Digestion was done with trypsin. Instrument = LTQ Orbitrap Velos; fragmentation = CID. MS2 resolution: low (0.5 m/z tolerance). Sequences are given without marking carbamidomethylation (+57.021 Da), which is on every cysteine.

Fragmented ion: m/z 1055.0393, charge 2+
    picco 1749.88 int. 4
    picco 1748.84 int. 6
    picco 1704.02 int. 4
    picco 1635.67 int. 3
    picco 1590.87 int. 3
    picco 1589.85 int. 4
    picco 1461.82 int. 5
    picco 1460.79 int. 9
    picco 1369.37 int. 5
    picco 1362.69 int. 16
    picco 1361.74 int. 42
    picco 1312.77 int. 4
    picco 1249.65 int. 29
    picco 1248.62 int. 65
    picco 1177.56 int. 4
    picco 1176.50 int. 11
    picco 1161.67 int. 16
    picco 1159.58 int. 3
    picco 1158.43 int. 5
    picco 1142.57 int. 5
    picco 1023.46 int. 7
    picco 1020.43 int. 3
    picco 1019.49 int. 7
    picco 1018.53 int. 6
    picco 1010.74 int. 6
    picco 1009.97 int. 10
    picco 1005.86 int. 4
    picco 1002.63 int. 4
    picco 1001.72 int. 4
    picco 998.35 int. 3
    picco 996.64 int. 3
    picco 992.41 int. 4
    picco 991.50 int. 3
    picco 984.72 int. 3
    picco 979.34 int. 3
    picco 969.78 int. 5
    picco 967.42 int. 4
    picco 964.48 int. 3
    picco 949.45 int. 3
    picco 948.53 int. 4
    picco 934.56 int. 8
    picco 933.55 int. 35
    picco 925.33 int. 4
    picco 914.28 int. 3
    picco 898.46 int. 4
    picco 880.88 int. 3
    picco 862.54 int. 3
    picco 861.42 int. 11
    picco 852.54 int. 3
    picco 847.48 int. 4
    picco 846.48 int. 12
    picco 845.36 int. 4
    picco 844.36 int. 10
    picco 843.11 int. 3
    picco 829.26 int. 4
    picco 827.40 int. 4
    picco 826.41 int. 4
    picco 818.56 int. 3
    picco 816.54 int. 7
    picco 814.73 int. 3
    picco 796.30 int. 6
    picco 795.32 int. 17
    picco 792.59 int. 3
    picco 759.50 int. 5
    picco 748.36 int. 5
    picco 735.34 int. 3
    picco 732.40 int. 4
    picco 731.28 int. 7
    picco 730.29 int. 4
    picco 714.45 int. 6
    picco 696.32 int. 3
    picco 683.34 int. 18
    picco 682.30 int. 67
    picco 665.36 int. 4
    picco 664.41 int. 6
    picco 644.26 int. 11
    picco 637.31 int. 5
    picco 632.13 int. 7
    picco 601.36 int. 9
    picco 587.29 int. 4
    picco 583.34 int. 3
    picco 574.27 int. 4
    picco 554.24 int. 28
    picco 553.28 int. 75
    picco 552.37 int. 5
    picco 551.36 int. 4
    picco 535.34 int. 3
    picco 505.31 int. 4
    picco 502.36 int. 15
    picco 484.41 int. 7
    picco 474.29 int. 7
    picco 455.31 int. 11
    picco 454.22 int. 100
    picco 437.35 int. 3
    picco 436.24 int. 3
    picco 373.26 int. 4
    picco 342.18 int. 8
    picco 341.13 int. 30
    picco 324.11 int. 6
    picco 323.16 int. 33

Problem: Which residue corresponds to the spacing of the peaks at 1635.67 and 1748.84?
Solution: Subtraction gives 113.17, which matches the residue mass of leucine or isoleucine (L/I) (113.08).

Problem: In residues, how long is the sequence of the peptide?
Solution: The peptide has 20 residues.

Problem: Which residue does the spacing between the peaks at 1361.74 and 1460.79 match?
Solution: Here the gap is 99.05, a match for valine (V) with its residue mass of 99.07.

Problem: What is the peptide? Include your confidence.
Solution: GYNANEVISDISSDGILTIK, 99%

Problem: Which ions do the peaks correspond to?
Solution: y4 at 474.29, y5 at 587.29, b6-NH3 at 632.13, y6 at 644.26, b7-H2O at 730.29, b7-NH3 at 731.28, b7-NH3 M+1 at 732.40, b7 at 748.36, y7 at 759.50, y15^2 at 795.32, b8-NH3 at 844.36, b8-NH3 M+1 at 845.36, y8 at 846.48, y8 M+1 at 847.48, y16^2 at 852.54, b8 at 861.42, b8 M+1 at 862.54, y9 at 933.55, y9 M+1 at 934.56, b9 at 948.53, b9 M+1 at 949.45, y11 at 1161.67, b11 at 1176.50, b11 M+1 at 1177.56, y12 at 1248.62, y12 M+1 at 1249.65, y13 at 1361.74, y13 M+1 at 1362.69, y14 at 1460.79, y14 M+1 at 1461.82, y15 at 1589.85, y15 M+1 at 1590.87, b16 at 1635.67, y16 at 1704.02, b17 at 1748.84, b17 M+1 at 1749.88

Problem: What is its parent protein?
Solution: IP01061p (BEST:GH12586, Q9VSX2), residues 151 to 170.